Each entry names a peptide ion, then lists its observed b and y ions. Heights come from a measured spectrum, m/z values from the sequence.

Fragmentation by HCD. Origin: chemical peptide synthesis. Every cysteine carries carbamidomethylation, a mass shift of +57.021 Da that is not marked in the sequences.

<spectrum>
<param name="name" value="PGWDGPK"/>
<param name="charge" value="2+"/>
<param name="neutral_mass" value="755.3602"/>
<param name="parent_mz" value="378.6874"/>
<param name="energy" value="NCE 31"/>
<mz>147.11 155.08 244.17 301.19 341.16 416.21 456.19 513.21 602.29 659.31</mz>
<intensity>0.060 0.140 0.160 0.610 0.050 0.130 0.130 0.060 0.160 1.000</intensity>
<label>"y1" "b2" "y2" "y3" "b3" "y4" "b4" "b5" "y5" "y6"</label>
</spectrum>

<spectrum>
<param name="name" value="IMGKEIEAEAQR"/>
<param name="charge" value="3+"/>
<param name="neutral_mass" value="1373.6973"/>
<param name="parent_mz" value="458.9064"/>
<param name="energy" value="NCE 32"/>
<mz>175.12 245.13 303.18 374.21 430.25 503.26 537.28 559.29 565.79 574.29 631.31 672.37 703.34 816.42 872.45 945.46 1130.58</mz>
<intensity>0.240 0.090 0.100 0.560 0.010 0.450 0.240 0.210 0.350 0.890 0.410 0.030 0.920 0.890 0.020 1.000 0.070</intensity>
<label>"y1" "b2" "y2" "y3" "b4" "y4" "y9²⁺" "b5" "y10²⁺" "y5" "y11²⁺" "b6" "y6" "y7" "b8" "y8" "y10"</label>
</spectrum>

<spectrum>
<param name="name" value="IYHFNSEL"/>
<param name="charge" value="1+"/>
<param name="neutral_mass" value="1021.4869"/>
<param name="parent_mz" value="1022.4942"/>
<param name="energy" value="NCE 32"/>
<mz>414.21 561.28 675.32 746.35 762.36 891.40 909.41</mz>
<intensity>1.000 0.170 0.100 0.290 0.070 0.100 0.080</intensity>
<label>"b3" "b4" "b5" "y6" "b6" "b7" "y7"</label>
</spectrum>

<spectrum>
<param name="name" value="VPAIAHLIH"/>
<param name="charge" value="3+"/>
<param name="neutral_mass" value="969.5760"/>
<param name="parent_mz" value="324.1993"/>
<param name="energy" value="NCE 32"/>
<mz>156.08 197.13 260.16 269.16 295.67 352.22 382.24 387.73 519.30 590.34 703.42 774.46</mz>
<intensity>1.000 0.010 0.180 0.320 0.230 0.110 0.220 0.160 0.200 0.300 0.060 0.090</intensity>
<label>"y1" "b2" "y4²⁺" "y2" "y5²⁺" "y6²⁺" "y3" "y7²⁺" "y4" "y5" "y6" "y7"</label>
</spectrum>

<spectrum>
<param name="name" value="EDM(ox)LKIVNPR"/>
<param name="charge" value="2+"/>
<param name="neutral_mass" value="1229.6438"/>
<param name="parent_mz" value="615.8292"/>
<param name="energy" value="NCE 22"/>
<mz>175.12 272.17 386.21 392.11 485.28 493.79 505.20 551.31 598.37 633.29 726.46 746.38 839.55 845.44 959.49</mz>
<intensity>0.040 0.260 0.320 0.380 0.500 1.000 0.220 0.600 0.920 0.120 0.420 0.160 0.160 0.120 0.130</intensity>
<label>"y1" "y2" "y3" "b3" "y4" "y8²⁺" "b4" "y9²⁺" "y5" "b5" "y6" "b6" "y7" "b7" "b8"</label>
</spectrum>

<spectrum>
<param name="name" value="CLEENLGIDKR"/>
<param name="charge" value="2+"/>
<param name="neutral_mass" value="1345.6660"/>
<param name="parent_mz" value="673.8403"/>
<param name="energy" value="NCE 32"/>
<mz>175.12 274.12 303.21 403.16 418.24 532.21 537.28 588.35 593.82 646.25 701.43 815.47 944.52 1073.56</mz>
<intensity>0.704 0.519 1.000 0.370 0.111 0.074 0.148 0.593 0.074 0.111 0.259 0.370 0.519 0.815</intensity>
<label>"y1" "b2" "y2" "b3" "y3" "b4" "y9²⁺" "y5" "y10²⁺" "b5" "y6" "y7" "y8" "y9"</label>
</spectrum>

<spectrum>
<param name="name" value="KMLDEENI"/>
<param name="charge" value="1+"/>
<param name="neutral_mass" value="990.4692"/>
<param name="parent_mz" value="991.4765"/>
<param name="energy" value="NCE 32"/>
<mz>246.14 260.14 373.23 375.19 488.25 617.30 732.34 746.34 860.38</mz>
<intensity>0.140 0.170 0.640 0.060 1.000 0.430 0.070 0.780 0.410</intensity>
<label>"y2" "b2" "b3" "y3" "b4" "b5" "y6" "b6" "b7"</label>
</spectrum>

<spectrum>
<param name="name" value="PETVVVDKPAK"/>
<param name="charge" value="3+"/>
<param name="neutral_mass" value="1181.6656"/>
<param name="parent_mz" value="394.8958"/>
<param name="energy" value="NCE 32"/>
<mz>147.11 218.15 227.10 315.20 328.15 329.20 427.22 443.30 526.29 558.32 657.39 756.46 855.53</mz>
<intensity>0.200 0.140 0.340 1.000 0.470 0.040 0.540 0.270 0.230 0.400 0.320 0.200 0.040</intensity>
<label>"y1" "y2" "b2" "y3" "b3" "y6²⁺" "b4" "y4" "b5" "y5" "y6" "y7" "y8"</label>
</spectrum>

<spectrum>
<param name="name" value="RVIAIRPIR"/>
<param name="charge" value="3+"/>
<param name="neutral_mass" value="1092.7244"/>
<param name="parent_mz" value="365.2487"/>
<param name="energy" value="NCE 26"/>
<mz>175.12 193.13 256.18 327.72 355.25 363.24 369.26 385.26 403.77 419.78 440.30 460.31 469.32 553.38</mz>
<intensity>0.470 0.120 0.120 0.050 0.580 0.090 0.390 1.000 0.060 0.430 0.790 0.510 0.800 0.210</intensity>
<label>"y1" "y3²⁺" "b2" "y5²⁺" "b6²⁺" "y6²⁺" "b3" "y3" "b7²⁺" "y7²⁺" "b4" "b8²⁺" "y8²⁺" "b5"</label>
</spectrum>

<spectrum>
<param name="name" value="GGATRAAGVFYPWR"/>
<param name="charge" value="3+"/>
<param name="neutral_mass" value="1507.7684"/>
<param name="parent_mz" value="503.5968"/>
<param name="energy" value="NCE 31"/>
<mz>115.05 175.12 229.63 311.16 321.67 361.20 371.20 443.24 458.25 514.27 585.31 621.31 642.33 662.35 697.87 741.40 768.38 888.47 924.47 1051.53</mz>
<intensity>0.010 0.160 0.190 0.040 0.010 0.060 0.020 0.040 1.000 0.030 0.060 0.380 0.310 0.070 0.060 0.390 0.330 0.250 0.020 0.020</intensity>
<label>"b2" "y1" "y3²⁺" "y4²⁺" "b8²⁺" "y2" "b9²⁺" "b5" "y3" "b6" "b7" "y4" "b8" "y11²⁺" "y12²⁺" "b9" "y5" "b10" "y7" "b11"</label>
</spectrum>

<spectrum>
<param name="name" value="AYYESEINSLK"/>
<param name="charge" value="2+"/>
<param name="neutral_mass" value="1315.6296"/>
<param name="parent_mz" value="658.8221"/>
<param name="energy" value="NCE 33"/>
<mz>147.11 235.11 260.20 347.23 398.17 461.27 527.21 541.77 574.36 703.40 790.43 919.47 1082.54</mz>
<intensity>0.170 0.640 0.080 0.180 0.110 0.310 0.020 0.040 0.260 0.150 1.000 0.730 0.800</intensity>
<label>"y1" "b2" "y2" "y3" "b3" "y4" "b4" "y9²⁺" "y5" "y6" "y7" "y8" "y9"</label>
</spectrum>

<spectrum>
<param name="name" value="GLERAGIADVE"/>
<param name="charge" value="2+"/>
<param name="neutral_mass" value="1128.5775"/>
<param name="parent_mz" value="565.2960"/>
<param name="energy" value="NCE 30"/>
<mz>148.06 171.11 247.13 300.16 349.20 384.72 442.24 456.26 527.29 584.32 697.40 768.44 830.44 883.46 959.48 982.53</mz>
<intensity>0.330 0.050 0.170 0.020 0.020 0.020 0.140 0.040 0.020 0.070 0.160 0.160 0.020 1.000 0.030 0.200</intensity>
<label>"y1" "b2" "y2" "b3" "b7²⁺" "b8²⁺" "b9²⁺" "b4" "b5" "b6" "b7" "b8" "y8" "b9" "y9" "b10"</label>
</spectrum>

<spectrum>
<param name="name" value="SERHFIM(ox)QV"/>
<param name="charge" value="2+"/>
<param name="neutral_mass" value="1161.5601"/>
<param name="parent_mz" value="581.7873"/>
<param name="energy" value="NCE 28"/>
<mz>118.09 246.14 329.16 373.18 385.70 393.18 459.22 473.75 506.26 510.24 523.25 653.33 657.31 770.39 790.39 917.43 946.49</mz>
<intensity>0.012 0.225 0.075 0.125 0.200 0.400 0.750 0.062 0.062 0.262 0.737 0.038 0.438 1.000 0.038 0.513 0.025</intensity>
<label>"y1" "y2" "b5²⁺" "b3" "b6²⁺" "y3" "b7²⁺" "y7²⁺" "y4" "b4" "b8²⁺" "y5" "b5" "b6" "y6" "b7" "y7"</label>
</spectrum>